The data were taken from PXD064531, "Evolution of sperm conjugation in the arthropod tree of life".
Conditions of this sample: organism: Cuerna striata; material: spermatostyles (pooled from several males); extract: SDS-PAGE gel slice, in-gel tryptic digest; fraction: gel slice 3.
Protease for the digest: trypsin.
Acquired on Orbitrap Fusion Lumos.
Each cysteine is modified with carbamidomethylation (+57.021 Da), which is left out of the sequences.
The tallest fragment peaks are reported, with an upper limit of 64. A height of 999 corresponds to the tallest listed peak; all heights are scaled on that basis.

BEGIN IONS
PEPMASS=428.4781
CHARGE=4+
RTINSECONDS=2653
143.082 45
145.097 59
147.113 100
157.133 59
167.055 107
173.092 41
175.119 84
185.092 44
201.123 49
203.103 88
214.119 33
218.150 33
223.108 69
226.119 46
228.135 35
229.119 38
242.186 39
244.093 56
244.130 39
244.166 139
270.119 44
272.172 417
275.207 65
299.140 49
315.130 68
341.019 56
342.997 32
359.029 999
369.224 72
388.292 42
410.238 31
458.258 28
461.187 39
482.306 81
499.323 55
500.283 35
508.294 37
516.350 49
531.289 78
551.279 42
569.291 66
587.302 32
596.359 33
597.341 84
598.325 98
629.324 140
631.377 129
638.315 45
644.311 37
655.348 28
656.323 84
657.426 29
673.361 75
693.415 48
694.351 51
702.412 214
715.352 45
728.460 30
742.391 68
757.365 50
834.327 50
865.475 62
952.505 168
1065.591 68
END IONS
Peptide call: ATETDKLSYADQLKK
Estimated confidence: 0.99
Modified residues: none
Monoisotopic mass: 1709.8836 Da
Backbone bonds with an ion: 11 of 14
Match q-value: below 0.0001
Protein match: Uncharacterized protein (g.13433, A0A1B6FN23)
Location: 170-184
Assigned peaks:
147.11 → y1
275.21 → y2
388.29 → y3
516.35 → y4
631.38 → y5
702.41 → y6
865.48 → y7
952.51 → y8
1065.59 → y9
597.34 → y10^2
173.09 → b2
499.32 → y4-NH3
145.10 → a2
315.13 → int. ADQ
458.26 → int. TDKL